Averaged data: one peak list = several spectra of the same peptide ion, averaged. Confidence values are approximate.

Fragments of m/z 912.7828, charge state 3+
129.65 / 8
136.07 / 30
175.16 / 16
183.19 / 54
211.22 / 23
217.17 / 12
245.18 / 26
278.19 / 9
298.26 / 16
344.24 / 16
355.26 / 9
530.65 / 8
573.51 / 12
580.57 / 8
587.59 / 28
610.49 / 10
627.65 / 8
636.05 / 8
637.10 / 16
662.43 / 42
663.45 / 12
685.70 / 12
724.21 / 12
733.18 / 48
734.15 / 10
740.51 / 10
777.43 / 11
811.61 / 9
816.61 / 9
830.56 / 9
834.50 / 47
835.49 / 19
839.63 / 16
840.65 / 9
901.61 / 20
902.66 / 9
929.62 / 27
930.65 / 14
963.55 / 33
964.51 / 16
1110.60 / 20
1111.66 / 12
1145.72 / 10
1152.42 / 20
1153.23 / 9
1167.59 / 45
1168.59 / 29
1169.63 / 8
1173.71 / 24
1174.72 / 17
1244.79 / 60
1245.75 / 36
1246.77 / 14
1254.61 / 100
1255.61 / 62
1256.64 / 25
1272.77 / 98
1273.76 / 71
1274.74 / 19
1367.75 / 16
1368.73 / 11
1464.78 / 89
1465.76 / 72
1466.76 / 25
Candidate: (+42.01)-VGYNPDKIPFVPISGFEGDNMIER
Match confidence: moderate
Alternatives: VGYNPDK(+42.01)IPFVPISGFEGDNMIER - very weak
The doubt is over which residue is modified.
Assigned peaks (best match):
129.65 / 8 unknown
136.07 / 30 immonium Y
175.16 / 16 y1
183.19 / 54 unknown
211.22 / 23 unknown
217.17 / 12 unknown
245.18 / 26 unknown
278.19 / 9 unknown
298.26 / 16 unknown
344.24 / 16 b3-H2O
355.26 / 9 unknown
530.65 / 8 unknown
573.51 / 12 b5
580.57 / 8 unknown
587.59 / 28 b10²⁺
610.49 / 10 unknown
627.65 / 8 unknown
636.05 / 8 unknown
637.10 / 16 b11²⁺
662.43 / 42 y5
663.45 / 12 y5+i
685.70 / 12 b12²⁺
724.21 / 12 unknown
733.18 / 48 y13²⁺
734.15 / 10 unknown
740.51 / 10 unknown
777.43 / 11 y6
811.61 / 9 unknown
816.61 / 9 unknown
830.56 / 9 unknown
834.50 / 47 y7
835.49 / 19 y7+i
839.63 / 16 unknown
840.65 / 9 unknown
901.61 / 20 a8
902.66 / 9 unknown
929.62 / 27 b8
930.65 / 14 b8+i
963.55 / 33 y8
964.51 / 16 y8+i
1110.60 / 20 y9
1111.66 / 12 y9+i
1145.72 / 10 a10
1152.42 / 20 unknown
1153.23 / 9 unknown
1167.59 / 45 y10
1168.59 / 29 y10+i
1169.63 / 8 unknown
1173.71 / 24 b10
1174.72 / 17 b10+i
1244.79 / 60 a11
1245.75 / 36 unknown
1246.77 / 14 unknown
1254.61 / 100 y11
1255.61 / 62 y11+i
1256.64 / 25 unknown
1272.77 / 98 b11
1273.76 / 71 b11+i
1274.74 / 19 unknown
1367.75 / 16 y12
1368.73 / 11 y12+i
1464.78 / 89 y13
1465.76 / 72 y13+i
1466.76 / 25 unknown

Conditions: Species sampled: Zea mays. The technique used to fragment the peptides was HCD. Fragments were measured at unit resolution, so match them within 0.5 m/z.